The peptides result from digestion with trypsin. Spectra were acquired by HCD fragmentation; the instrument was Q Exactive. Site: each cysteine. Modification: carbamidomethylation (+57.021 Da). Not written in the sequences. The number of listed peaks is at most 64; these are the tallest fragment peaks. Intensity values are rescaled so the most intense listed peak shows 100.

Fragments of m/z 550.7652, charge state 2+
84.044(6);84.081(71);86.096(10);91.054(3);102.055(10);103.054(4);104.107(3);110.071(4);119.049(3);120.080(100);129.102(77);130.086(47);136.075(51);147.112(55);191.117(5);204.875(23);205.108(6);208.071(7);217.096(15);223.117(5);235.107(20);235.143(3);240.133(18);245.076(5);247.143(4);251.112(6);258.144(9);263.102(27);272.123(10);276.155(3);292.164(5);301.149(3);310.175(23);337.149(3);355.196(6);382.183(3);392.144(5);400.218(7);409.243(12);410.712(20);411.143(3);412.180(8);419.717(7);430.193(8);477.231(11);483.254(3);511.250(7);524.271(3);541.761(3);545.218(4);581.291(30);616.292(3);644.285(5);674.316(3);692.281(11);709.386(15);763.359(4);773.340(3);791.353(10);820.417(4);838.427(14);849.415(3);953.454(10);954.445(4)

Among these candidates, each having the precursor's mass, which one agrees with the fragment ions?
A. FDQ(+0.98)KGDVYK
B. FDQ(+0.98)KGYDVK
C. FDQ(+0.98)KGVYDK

Answer: A (FDQ(+0.98)KGDVYK).

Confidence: near certain
Peak labels:
  84.081 immonium K-NH3
  120.080 immonium F
  129.102 y1-H2O
  130.086 y1-NH3
  136.075 immonium Y
  147.112 y1
  235.107 a2
  245.076 internal-DQ(+0.98)
  258.144 internal-Q(+0.98)K
  263.102 b2
  272.123 internal-GDV
  292.164 y2-H2O
  301.149 internal-KGD
  310.175 y2
  355.196 y6++
  392.144 b3
  400.218 internal-KGDV
  409.243 y3
  410.712 y7-H2O++
  419.717 y7++
  430.193 internal-DQ(+0.98)KG
  477.231 y8++
  524.271 y4
  541.761 prec-H2O++
  581.291 y5
  692.281 b6
  709.386 y6
  763.359 a7
  773.340 b7-H2O
  791.353 b7
  820.417 y7-H2O
  838.427 y7
  953.454 y8